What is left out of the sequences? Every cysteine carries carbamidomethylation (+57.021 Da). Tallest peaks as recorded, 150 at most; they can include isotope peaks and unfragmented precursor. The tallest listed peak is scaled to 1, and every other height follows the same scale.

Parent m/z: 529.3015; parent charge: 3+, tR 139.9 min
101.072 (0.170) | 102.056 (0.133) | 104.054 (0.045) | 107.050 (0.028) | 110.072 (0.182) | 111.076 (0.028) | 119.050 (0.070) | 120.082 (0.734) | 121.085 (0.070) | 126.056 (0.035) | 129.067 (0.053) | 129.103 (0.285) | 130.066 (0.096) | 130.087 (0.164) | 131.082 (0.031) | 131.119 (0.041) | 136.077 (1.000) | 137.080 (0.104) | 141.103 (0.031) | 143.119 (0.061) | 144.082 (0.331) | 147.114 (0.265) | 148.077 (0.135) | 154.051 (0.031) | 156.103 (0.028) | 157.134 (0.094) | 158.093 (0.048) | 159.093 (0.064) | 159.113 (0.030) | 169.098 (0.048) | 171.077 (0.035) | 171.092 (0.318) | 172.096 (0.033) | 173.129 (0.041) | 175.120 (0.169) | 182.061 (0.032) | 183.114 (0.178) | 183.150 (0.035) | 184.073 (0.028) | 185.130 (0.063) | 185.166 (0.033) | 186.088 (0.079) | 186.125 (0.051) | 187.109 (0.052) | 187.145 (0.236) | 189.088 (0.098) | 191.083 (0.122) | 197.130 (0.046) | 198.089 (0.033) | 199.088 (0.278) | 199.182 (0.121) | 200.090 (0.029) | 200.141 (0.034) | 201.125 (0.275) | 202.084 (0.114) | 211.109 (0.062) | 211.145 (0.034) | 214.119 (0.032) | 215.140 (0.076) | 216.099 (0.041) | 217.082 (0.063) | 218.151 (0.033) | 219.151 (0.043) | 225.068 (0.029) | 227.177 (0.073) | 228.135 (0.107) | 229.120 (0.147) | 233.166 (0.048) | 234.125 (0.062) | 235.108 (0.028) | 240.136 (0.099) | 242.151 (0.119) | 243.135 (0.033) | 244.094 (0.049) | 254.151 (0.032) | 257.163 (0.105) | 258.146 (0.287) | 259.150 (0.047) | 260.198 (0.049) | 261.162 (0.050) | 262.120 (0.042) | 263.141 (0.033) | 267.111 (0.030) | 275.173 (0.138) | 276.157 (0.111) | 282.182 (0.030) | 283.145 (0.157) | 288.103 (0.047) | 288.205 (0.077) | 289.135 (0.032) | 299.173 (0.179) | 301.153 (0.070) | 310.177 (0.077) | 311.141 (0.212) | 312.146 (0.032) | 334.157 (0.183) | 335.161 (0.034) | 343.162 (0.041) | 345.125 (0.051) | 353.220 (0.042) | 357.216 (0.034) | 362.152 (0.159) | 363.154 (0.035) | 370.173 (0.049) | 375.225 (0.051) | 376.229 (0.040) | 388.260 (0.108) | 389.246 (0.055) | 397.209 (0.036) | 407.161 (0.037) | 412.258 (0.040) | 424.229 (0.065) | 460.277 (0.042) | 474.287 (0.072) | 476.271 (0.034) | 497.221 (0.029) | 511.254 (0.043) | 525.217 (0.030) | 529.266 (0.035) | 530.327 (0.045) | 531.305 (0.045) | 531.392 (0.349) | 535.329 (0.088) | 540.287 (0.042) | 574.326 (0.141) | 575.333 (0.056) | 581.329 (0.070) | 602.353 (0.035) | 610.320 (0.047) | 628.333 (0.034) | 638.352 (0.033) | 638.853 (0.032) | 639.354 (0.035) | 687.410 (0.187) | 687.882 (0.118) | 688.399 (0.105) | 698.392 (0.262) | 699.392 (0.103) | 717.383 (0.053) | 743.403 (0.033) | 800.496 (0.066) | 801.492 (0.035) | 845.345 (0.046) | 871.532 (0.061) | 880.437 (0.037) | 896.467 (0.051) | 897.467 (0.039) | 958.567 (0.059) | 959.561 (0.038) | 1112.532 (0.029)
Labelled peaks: 147.11 y1 +K, 276.16 y2 +E, 389.25 y3 +I, 460.28 y4 +A, 574.33 y5 +N, 687.41 y6 +I, 800.50 y7 +I, 871.53 y8 +A, 958.57 y9 +S, 229.12 b2 +EV, 628.33 b6, 129.10 y1-H2O, 130.09 y1-NH3, 258.15 y2-H2O, 130.07 y2-NH3^2+, 211.11 b2-H2O, 310.18 b3-H2O, 397.21 b4-H2O, 511.25 b5-H2O, 610.32 b6-H2O, 102.06 a1, 201.13 a2, 259.15 y2-H2O isotope, 575.33 y5 isotope, 801.49 y7 isotope
Sequences that fit:
  EVVSNVSAIINAIEK, 99%
Mods: none; Elemental formula: C69H120N18O24; Calculated monoisotopic mass: 1584.8723 Da; Precursor mass error: +6.5 ppm; Explained intensity: 21%; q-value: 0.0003

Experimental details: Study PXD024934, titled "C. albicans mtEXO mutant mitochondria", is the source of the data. Biological source: Candida albicans. The sample: material: isolated mitochondria; extract: FASP trypsin digest. Proteolysis was carried out with trypsin. Mass spectrometer: LTQ Orbitrap Elite. Fragmentation method: HCD.